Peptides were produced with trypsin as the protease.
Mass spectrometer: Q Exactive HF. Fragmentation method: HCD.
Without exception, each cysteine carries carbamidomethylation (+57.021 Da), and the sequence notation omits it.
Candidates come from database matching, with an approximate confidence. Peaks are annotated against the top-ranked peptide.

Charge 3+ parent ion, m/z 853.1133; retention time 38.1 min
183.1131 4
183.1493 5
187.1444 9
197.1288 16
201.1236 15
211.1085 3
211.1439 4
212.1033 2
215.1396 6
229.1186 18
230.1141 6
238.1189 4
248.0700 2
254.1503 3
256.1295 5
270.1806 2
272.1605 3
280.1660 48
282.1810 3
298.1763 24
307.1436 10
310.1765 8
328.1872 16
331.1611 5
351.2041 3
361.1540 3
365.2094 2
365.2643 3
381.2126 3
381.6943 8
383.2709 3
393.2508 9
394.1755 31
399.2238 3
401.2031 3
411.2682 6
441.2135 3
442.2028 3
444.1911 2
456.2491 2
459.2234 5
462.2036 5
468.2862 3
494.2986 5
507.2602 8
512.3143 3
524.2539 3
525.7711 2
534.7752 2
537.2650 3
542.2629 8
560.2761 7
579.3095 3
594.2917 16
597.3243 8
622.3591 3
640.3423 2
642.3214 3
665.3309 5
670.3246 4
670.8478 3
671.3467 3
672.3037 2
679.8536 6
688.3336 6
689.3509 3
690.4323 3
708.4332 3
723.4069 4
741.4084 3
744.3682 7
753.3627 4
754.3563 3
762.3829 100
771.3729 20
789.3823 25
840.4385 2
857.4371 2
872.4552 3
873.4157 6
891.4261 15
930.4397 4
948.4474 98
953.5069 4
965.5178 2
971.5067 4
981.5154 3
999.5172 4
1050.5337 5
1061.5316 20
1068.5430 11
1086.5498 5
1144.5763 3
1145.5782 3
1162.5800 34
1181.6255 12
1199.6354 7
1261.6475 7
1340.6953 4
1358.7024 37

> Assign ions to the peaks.
y7 762.3829, y9 948.4474, internal PLS-H2O 280.1660, y13 1358.7024, y11 1162.5800, y3 394.1755, b7 789.3823, internal PLS 298.1763, b7-H2O 771.3729, y10 1061.5316, b2 229.1186, b3 328.1872, y5 594.2917, internal PV 197.1288, a2 201.1236, y8 891.4261, b11-H2O 1181.6255, b10-H2O 1068.5430, y2 307.1436, internal TL-CO 187.1444, b3-H2O 310.1765, y4 507.2602, b5-H2O 542.2629, internal PVTLGE 597.3243, y7++ 381.6943, y12 1261.6475, b5 560.2761, b11 1199.6354, y7-H2O 744.3682, y8-H2O 873.4157, y13++ 679.8536, internal TL 215.1396, b6 688.3336, internal TQ 230.1141, internal MTQT 462.2036, y6 665.3309, internal TQT 331.1611, internal PL-CO 183.1493, b10 1086.5498, b4 459.2234, internal PAS 256.1295, internal PL 211.1439, b6-H2O 670.3246, y13-H2O 1340.6953, y9-H2O 930.4397, internal PAS-H2O 238.1189, b9 999.5172, b2-H2O 211.1085, internal TLG-H2O 254.1503, internal TLG 272.1605, y13-NH3++ 671.3467, b4-H2O 441.2135, y11-H2O 13C 1145.5782, internal MTQ 361.1540, internal TLGE 401.2031, y13-H2O++ 670.8478, b9-H2O 981.5154, y11-H2O 1144.5763, internal TPLS 399.2238, internal SC 248.0700, internal TQ-H2O 212.1033, internal PASIS 456.2491

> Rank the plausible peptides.
* EVVMTQTPLSLPVTLGEPASISCK (confidence 99%)

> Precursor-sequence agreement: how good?
Error +0.1 ppm vs. calculated m/z 853.1132.

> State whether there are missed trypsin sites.
No missed cleavages.

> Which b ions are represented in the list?
b2, b3, b4, b5, b6, b7, b9, b10 and b11.

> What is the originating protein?
Ig-like domain-containing protein (A0A452R8L2, Ursus americanus), residues 1 to 24 (shared; other genes: 1).